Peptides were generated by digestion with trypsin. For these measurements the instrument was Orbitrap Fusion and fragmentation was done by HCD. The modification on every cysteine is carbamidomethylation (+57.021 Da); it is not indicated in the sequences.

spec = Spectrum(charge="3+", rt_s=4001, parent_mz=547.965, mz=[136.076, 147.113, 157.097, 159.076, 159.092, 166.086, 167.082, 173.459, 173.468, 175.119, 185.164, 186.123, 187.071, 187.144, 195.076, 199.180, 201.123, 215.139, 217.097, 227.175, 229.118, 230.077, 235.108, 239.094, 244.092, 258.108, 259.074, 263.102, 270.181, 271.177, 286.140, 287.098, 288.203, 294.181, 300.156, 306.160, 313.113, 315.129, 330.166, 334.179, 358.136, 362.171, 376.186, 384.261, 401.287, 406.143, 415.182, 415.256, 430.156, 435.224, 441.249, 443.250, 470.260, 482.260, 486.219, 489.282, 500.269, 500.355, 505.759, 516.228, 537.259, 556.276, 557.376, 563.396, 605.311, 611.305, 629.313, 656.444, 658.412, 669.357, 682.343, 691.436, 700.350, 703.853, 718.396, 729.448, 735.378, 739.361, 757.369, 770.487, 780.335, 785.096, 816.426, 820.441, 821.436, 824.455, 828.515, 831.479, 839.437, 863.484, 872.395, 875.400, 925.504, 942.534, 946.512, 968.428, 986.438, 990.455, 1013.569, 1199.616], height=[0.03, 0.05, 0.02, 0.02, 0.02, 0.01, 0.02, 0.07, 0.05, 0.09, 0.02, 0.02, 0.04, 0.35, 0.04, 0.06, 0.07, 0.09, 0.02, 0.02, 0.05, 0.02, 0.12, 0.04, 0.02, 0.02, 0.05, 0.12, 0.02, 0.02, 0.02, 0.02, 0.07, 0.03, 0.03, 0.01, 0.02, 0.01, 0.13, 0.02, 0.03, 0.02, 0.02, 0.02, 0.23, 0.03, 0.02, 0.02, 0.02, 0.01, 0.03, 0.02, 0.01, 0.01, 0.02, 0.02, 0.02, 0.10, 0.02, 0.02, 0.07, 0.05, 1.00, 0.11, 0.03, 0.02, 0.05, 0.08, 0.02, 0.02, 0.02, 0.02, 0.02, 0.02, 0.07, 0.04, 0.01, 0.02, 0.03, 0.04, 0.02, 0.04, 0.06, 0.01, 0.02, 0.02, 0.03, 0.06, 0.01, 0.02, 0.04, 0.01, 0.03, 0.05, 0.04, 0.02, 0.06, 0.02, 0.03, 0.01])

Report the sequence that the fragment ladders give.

The neutral mass calculated from the precursor m/z 547.965 and charge 3+ is 1640.873 Da.

The y series goes from the C-terminus, and its starting value is water plus a proton (19.018):
y1 175.119: +156.101 = R
y2 288.203: +113.084 = L/I
y3 401.287: +113.084 = L/I
y4 500.355: +99.068 = V
y5 557.376: +57.021 = G
y6 656.444: +99.068 = V
y7 770.487: +114.043 = N
y9 942.534: +172.047 = a gap that could be D + G
y10 1013.569: +71.035 = A
Step from the last y ion to MH+: 628.31 = a gap, left open

b ladder (N-terminus first), start = proton (1.007):
b2 215.139: +214.132 = a gap that could be L/I + T
b3 330.166: +115.027 = D
b4 443.250: +113.084 = L/I
b5 500.269: +57.019 = G
b6 629.313: +129.044 = E
b7 700.350: +71.037 = A
b8 757.369: +57.019 = G
b9 872.395: +115.026 = D
b10 986.438: +114.043 = N

Reading, N- to C-terminus: [214.132 Da]DLGEAGDNVGVLLR (unresolved stretches are given as masses). L = Leu or Ile.

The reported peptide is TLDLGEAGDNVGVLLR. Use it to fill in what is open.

Gap 214.132 -> TL (214.132)
The whole peptide comes to 1640.873 Da, against 1640.873 measured.

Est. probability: 99%
Annotation: 175.119: y1 +R | 288.203: y2 +L | 401.287: y3 +L | 500.355: y4 +V | 557.376: y5 +G | 656.444: y6 +V | 770.487: y7 +N | 942.534: y9 +GD | 1013.569: y10 +A | 215.139: b2 +TL | 330.166: b3 +D | 443.250: b4 +L | 500.269: b5 +G | 629.313: b6 +E | 700.350: b7 +A | 757.369: b8 +G | 872.395: b9 +D | 986.438: b10 +N | 271.177: y2-NH3 | 384.261: y3-NH3 | 925.504: y9-NH3 | 482.260: b5-H2O | 611.305: b6-H2O | 682.343: b7-H2O | 739.361: b8-H2O | 968.428: b10-H2O | 187.144: a2 | 415.256: a4 | 157.097: int. VG | 159.076: int. GE-CO | 187.071: int. GE | 199.180: int. LL-CO | 201.123: int. LD-CO | 227.175: int. LL | 229.118: int. LD | 230.077: int. DN | 244.092: int. AGD | 258.108: int. GEA | 270.181: int. GVL | 286.140: int. DLG | 287.098: int. GDN | 300.156: int. LGE | 315.129: int. GEAG | 358.136: int. AGDN | 415.182: int. DLGE